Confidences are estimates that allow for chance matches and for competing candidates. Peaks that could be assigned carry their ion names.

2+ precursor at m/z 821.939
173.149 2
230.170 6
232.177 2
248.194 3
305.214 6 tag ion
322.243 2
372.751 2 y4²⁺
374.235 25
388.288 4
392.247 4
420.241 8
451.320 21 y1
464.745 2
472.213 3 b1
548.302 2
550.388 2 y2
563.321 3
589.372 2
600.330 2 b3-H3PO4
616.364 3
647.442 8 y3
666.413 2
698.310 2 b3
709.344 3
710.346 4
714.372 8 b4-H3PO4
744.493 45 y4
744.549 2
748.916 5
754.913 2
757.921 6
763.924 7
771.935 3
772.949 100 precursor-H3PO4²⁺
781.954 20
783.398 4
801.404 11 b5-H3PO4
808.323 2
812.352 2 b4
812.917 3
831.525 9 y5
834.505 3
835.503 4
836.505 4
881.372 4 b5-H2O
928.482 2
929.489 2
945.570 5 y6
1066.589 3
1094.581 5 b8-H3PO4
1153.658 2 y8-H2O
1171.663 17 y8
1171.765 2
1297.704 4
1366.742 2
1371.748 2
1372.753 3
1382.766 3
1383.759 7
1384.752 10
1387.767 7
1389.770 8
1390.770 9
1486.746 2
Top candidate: [TMTpro]-S[Phospho]PENSPPVK[TMTpro]
ID confidence: 0.99
Mods: a TMTpro tag on the N-terminus, phosphorylation on S1 and a TMTpro tag on K9
Formula: C57[13C]14H118N13[15N]4O24P
Calculated monoisotopic mass: 1641.8624 Da
Intensity explained: 55%
Backbone bonds with an ion: 7 of 8
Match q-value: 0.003
Protein match: Protein Shroom3 (SHROOM3, Q8TF72)
Position in protein: 439-447
Observed mass: 1641.863 Da
Order not shown by the fragments: P2-E3

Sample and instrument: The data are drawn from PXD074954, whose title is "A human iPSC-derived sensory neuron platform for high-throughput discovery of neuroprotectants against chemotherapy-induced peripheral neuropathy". The biological material was derived from Homo sapiens. Sample conditions: run type: fraction series; extract: Fe-NTA phosphopeptide enrichment; fraction: 2. Digestion was done with trypsin. Fragment spectra were generated by HCD and measured on Orbitrap Ascend.